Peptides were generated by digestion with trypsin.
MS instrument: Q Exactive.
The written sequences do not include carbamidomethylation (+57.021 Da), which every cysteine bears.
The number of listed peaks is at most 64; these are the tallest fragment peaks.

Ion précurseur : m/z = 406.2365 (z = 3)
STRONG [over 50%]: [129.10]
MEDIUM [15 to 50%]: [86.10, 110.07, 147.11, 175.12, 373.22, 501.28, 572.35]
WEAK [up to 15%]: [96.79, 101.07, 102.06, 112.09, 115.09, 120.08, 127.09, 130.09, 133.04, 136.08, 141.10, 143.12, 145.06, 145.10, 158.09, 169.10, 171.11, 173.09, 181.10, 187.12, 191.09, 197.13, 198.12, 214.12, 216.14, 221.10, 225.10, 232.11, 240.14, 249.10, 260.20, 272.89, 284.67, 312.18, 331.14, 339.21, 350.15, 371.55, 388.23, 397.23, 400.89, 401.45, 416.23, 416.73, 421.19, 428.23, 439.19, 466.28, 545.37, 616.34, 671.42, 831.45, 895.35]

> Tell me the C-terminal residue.
It is arginine (R).

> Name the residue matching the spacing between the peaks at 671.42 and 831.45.
The spacing of 160.03 matches cysteine (C) with carbamidomethylation, whose residue mass is 160.03.

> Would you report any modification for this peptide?
No modifications to list.

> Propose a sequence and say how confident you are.
SKGLCVAKPTR (95%)

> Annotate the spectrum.
175.12 y1, 373.22 y3, 187.12 y3++, 572.35 y5, 671.42 y6, 831.45 y7, 416.23 y7++, 501.28 y9++, 216.14 b2, 158.09 y1-NH3, 198.12 b2-H2O, 331.14 internal GLC, 86.10 imm(L/I), 112.09 imm(R-NH3), 133.04 imm(C(cam))

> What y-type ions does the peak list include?
y1, y3, y5, y6, y7 and y9.

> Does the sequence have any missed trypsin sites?
Missed cleavages: 1; C-terminal to K2.